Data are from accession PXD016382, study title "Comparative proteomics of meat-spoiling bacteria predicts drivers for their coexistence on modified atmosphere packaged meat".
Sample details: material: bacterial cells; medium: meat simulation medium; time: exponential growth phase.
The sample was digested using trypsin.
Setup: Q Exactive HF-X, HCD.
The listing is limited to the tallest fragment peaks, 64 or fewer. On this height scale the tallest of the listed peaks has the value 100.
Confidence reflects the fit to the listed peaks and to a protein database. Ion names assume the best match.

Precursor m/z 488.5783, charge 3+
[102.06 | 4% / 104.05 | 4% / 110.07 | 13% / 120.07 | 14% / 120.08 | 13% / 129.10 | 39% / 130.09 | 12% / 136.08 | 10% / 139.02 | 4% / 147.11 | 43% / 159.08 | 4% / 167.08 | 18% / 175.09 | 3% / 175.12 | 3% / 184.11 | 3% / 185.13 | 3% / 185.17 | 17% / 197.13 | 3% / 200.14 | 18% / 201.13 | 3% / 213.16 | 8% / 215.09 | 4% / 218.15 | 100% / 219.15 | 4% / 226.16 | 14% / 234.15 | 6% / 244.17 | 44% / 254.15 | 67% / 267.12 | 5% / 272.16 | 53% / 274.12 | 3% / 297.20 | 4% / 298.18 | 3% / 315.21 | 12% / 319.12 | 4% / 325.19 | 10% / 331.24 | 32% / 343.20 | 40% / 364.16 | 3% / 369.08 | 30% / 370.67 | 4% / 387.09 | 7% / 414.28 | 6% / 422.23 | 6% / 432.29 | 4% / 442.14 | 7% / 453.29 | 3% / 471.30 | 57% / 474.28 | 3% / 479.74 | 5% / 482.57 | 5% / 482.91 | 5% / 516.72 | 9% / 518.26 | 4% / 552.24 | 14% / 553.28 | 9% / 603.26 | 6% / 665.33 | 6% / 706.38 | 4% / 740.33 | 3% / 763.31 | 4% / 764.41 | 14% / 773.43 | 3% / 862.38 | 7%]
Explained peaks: y1 +K (147.11) | y2 +P (244.17) | y4 +AV (414.28) | y5++ +E (272.16) | y6 +Y (706.38) | y7++ +H (422.23) | y8++ +D (479.74) | y9++ +F (553.28) | y1-H2O (129.10) | y1-NH3 (130.09) | y2-H2O (226.16) | b6-H2O (740.33) | b6-H2O++ (370.67) | b8-H2O++ (516.72) | b9-H2O++ (552.24) | precursor-H2O+++ (482.57) | YEA internal (364.16) | immonium E (102.06) | immonium M (104.05) | immonium H (110.07) | immonium F (120.08) | immonium Y (136.08) | precursor-H2O+++ 13C (482.91)
Peptide call: QMVFDHYEAVPK
ID confidence: probable, 85%
Could also be: QMVFDHYEVAPK (outside chance, 15%)
The order of two neighbouring residues is in doubt.
Molecular formula: C67H98N16O19S | Theoretical neutral mass: 1462.6915 Da | Bond coverage: 8 of 11 | Residues whose order the peaks leave open: Q1-V3, A9-V10